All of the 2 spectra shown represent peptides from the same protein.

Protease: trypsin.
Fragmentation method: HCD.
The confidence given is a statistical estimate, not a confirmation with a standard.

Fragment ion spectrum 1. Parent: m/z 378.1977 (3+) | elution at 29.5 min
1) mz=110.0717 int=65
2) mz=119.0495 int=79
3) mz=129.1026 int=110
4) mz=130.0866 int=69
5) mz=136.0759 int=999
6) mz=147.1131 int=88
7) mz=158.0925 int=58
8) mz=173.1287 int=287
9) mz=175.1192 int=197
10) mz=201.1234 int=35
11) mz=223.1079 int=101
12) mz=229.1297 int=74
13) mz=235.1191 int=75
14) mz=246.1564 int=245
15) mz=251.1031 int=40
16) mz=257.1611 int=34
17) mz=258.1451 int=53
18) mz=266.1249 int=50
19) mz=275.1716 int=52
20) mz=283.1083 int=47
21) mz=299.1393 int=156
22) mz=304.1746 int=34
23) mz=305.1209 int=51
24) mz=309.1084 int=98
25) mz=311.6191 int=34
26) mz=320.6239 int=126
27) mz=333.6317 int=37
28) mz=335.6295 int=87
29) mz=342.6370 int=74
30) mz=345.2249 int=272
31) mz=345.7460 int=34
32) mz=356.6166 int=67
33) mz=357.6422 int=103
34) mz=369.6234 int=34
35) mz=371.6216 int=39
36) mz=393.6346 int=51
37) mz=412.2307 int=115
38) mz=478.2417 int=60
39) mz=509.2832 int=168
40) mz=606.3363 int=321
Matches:
#1 YYSLPPHQK (0.99)
Assignments:
ion	m/z
Imm-Y	136.0759
y5	606.3363
int. SL-CO	173.1287
y4	509.2832
a2	299.1393
y3	412.2307
y1-H2O	129.1026
int. YS-CO	223.1079
y1	147.1131
int. PH	235.1191
y1-NH3	130.0866
Imm-H	110.0717
y2-NH3	258.1451
y2	275.1716
int. HQ	266.1249
int. YS	251.1031
int. SL	201.1234
y2-H2O	257.1611

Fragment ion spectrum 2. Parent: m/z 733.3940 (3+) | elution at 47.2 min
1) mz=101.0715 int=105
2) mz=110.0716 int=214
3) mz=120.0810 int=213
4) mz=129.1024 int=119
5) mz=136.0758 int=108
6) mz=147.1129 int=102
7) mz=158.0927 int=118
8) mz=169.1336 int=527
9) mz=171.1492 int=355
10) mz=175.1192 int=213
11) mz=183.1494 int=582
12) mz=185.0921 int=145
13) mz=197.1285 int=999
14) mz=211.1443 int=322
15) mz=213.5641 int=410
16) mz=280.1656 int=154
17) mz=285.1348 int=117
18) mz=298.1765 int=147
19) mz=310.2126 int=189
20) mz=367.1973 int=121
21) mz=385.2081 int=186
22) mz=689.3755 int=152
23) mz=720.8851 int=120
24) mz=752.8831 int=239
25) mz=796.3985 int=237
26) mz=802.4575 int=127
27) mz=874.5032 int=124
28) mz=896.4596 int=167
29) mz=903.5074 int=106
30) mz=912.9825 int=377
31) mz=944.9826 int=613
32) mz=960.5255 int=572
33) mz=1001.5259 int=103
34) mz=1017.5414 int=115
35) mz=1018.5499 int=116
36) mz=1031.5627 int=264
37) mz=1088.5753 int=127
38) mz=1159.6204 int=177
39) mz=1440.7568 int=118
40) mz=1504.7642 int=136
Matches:
#1 VPLPSLSPTM[Oxidation]QAGTIARWEK (0.99)
Assignments:
ion	m/z
b2	197.1285
y17++	944.9826
int. PL-CO	183.1494
y8	960.5255
a2	169.1336
y17-CH4SO++	912.9825
int. PL	211.1443
y9	1031.5627
y13++	752.8831
y14++	796.3985
b3	310.2126
int. PSLS	385.2081
y10	1159.6204
y16++	896.4596
int. LPS-H2O	280.1656
y5	689.3755
int. LPS	298.1765
int. PS	185.0921
y13	1504.7642
y6	802.4575
b9-H2O	874.5032
y13-CH4SO++	720.8851
y1-H2O	129.1024
y13-CH4SO	1440.7568
y7	903.5074
Imm-Q	101.0715
y18++	1001.5259
y1	147.1129

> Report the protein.
Dihydrolipoyllysine-residue acetyltransferase component of pyruvate dehydrogenase complex, mitochondrial (DLAT, P10515, Homo sapiens).

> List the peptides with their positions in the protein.
YYSLPPHQK (85-93), VPLPSLSPTMQAGTIARWEK (94-113).

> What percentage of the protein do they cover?
29 of 647 residues covered (4%).